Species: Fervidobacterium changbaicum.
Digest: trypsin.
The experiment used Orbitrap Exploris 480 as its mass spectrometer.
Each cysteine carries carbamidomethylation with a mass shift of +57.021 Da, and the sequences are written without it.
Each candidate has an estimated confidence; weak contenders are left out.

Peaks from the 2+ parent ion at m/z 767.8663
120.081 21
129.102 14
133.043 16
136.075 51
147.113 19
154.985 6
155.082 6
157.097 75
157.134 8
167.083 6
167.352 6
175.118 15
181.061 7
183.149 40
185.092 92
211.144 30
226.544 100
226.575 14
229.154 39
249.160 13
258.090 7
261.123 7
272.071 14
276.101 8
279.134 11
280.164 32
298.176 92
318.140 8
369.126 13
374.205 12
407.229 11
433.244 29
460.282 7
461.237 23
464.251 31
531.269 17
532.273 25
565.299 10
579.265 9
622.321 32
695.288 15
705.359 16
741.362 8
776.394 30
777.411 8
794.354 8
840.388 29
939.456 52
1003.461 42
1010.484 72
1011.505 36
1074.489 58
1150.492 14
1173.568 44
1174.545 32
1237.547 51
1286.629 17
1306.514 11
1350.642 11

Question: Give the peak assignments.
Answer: y1+ = 147.11, y3+ = 407.23, y4+ = 464.25, y5+ = 565.30, y6+ = 622.32, y8+ = 840.39, y9+ = 1003.46, y10+ = 1074.49, y11+ = 1237.55, y12+ = 1350.64, b2+ = 185.09, b3+ = 298.18, b4+ = 461.24, b5+ = 532.27, y1-H2O+ = 129.10, y7-CH4SO+ = 705.36, y8-CH4SO+ = 776.39, y9-CH4SO+ = 939.46, b2-H2O+ = 167.08, b3-H2O+ = 280.16, a2+ = 157.10, a4+ = 433.24, internal GP = 155.08, internal PL-CO = 183.15, internal PL = 211.14, internal PY = 261.12, internal AM[Oxidation]G = 276.10, internal PLY = 374.21, Imm-Y = 136.08

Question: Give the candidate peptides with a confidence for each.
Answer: SPLYAYAM[Oxidation]GTGPYK (very high)

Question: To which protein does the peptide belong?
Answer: ABC transporter substrate-binding protein (CBS1_09695, A0ABX5QTY2), residues 246 to 259.

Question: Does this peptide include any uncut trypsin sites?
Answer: None present.

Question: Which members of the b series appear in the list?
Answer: b2, b3, b4 and b5.

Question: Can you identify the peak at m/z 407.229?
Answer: m/z 407.229 corresponds to y3+, i.e. the last 3 residues (PYK), charge 1+.